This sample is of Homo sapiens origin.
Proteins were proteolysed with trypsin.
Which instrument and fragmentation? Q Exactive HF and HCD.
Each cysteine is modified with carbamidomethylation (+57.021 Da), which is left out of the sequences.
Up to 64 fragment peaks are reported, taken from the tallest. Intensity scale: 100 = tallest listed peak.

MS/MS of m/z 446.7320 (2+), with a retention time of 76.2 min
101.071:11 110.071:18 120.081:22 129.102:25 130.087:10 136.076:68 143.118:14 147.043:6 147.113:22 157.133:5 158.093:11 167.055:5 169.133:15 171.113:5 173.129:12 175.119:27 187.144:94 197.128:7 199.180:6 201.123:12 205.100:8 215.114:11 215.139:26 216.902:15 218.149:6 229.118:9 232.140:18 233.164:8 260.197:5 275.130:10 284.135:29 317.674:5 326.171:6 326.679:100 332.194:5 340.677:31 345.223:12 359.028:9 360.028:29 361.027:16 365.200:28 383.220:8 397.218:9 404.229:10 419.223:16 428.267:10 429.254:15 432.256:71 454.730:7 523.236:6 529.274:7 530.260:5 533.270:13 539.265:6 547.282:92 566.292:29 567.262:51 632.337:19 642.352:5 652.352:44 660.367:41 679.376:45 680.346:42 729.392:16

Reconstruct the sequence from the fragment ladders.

With a charge of 2+, the precursor at m/z 446.7320 amounts to 891.449 Da as a neutral molecule.

The y ions, taken from the C-terminus, build up from water plus a proton (19.018):
y1 147.113: +128.095 = K
y2 218.149: +71.036 = A
y3 404.229: +186.080 = W
y4 533.270: +129.041 = E
y5 632.337: +99.067 = V
y6 729.392: +97.055 = P
The last y ion falls 163.06 short of MH+, which corresponds to Y

matched_peptide = YPVEWAK; calculated_mass = 891.449 Da.

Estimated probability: 99%
What each peak is:
m/z 136.076: imm Y
m/z 365.200: y6 2+
m/z 129.102: y1-H2O
m/z 147.113: y1
m/z 632.337: y5
m/z 729.392: y6
m/z 533.270: y4
m/z 201.123: y2-NH3
m/z 130.087: y1-NH3
m/z 404.229: y3
m/z 218.149: y2
m/z 332.194: a3